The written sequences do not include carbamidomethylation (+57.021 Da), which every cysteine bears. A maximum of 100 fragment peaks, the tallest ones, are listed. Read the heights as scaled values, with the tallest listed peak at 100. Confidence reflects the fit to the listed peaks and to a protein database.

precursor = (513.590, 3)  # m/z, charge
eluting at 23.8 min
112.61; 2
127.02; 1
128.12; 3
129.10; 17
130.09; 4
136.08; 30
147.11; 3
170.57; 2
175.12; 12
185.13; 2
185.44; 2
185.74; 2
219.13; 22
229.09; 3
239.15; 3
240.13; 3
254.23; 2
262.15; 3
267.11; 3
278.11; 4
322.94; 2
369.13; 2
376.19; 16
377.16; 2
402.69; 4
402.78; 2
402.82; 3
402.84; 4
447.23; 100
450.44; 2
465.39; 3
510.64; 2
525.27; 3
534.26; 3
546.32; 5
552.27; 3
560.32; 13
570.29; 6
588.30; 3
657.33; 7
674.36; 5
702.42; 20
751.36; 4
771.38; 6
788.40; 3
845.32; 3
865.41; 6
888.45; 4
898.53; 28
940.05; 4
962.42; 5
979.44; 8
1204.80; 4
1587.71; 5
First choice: KQETTYNNIANSR
Conf.: 0.99
Modified residues: none | Calculated monoisotopic mass: 1537.7485 Da | Matched intensity: 59% | Bonds covered: 8 of 12 | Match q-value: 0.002 | Source protein: Fragile X related 1, frx1 (G4VBN1) | Position in protein: 501-513 | Species: Schistosoma mansoni | Observed mass: 1537.748 Da
Identified fragments:
136.08: Y immonium
175.12: y1
185.13: internal IA
229.09: internal NN
239.15: b2-H2O
240.13: b2-NH3
262.15: y2
278.11: internal YN
376.19: y3
447.23: y4
560.32: y5
570.29: b5-H2O
588.30: b5
657.33: y6-NH3
674.36: y6
751.36: b6
771.38: y7-NH3
788.40: y7
865.41: b7
962.42: b8-NH3
979.44: b8

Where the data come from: This sample is of Schistosoma mansoni origin. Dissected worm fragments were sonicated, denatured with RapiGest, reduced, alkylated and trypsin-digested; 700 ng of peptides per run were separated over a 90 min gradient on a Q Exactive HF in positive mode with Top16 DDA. Sample details: material: esophageal fragment of adult worm; time: adult, 45 days after mouse infection. Cleaved with trypsin. Spectrometer: Q Exactive HF.